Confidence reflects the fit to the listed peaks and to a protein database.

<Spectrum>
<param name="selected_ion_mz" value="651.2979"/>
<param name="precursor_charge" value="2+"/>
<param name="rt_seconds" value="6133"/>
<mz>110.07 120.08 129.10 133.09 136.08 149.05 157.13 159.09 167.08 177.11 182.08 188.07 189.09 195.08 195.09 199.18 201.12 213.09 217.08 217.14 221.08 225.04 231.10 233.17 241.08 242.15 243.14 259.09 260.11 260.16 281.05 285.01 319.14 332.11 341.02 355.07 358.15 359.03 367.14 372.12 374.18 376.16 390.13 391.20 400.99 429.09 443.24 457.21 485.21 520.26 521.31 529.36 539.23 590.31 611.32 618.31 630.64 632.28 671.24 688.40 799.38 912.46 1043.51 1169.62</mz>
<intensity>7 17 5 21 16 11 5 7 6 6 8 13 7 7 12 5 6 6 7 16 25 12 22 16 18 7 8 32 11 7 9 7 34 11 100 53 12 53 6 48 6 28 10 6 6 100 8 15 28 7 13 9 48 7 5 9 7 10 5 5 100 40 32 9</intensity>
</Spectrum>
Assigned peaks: y6 at 799.38; b3-H2O at 372.12; y4 at 539.23; y7 at 912.46; y2 at 319.14; b2 at 259.09; y8 at 1043.51; b4-H2O at 485.21; y3 at 376.16; a2 at 231.10; b2-H2O at 241.08; immonium F at 120.08; immonium Y at 136.08; y3-H2O at 358.15; int(GH) at 195.09; b3 at 390.13; b5-H2O at 632.28; y1 at 182.08; immonium H at 110.07; int(EML) at 374.18
Suggested sequence: EEMLFIYGHY
Confidence: firm, 99%
Close rivals: none close
Modified residues: none; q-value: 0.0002; Precursor neutral mass: 1300.581 Da; Order not fixed by the main ion series: F5-I6

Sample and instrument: The sample originates from Homo sapiens. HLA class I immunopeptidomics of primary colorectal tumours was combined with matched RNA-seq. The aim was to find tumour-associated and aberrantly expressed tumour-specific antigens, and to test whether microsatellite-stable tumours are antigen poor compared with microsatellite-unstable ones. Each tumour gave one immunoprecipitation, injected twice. No enzymatic digestion preceded the measurement of these peptides. The instrument was Orbitrap Ascend.